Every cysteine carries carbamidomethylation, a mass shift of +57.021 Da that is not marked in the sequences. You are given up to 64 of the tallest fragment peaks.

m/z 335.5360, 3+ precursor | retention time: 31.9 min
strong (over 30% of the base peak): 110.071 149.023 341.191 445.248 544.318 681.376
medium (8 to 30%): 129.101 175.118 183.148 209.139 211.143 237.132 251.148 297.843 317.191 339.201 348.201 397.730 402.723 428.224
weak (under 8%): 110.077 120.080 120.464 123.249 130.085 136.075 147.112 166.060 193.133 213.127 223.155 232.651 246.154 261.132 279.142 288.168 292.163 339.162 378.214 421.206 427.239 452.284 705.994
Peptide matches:
  LPIHVQAAR, probability 99%
Elemental formula: C45H77N15O11 | Monoisotopic mass: 1003.5927 Da | Precursor mass error: -6.5 ppm | Neutral mass: 1003.586 Da | Order not shown by the fragments: none
Marked peaks:
immonium H	110.07
y_1	175.12
a_2	183.15
b_2-18	193.13
internal-HV-28	209.14
b_2	211.14
internal-IH-28	223.16
internal-HV	237.13
y_2	246.15
internal-IH	251.15
y_8(3+)	297.84
y_3	317.19
y_6(2+)	341.19
internal-PIH	348.20
y_7(2+)	397.73
y_4-18	427.24
y_4-17	428.22
y_4	445.25
y_5	544.32
y_6	681.38

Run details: Source organism: Homo sapiens. Fragmentation was carried out by HCD.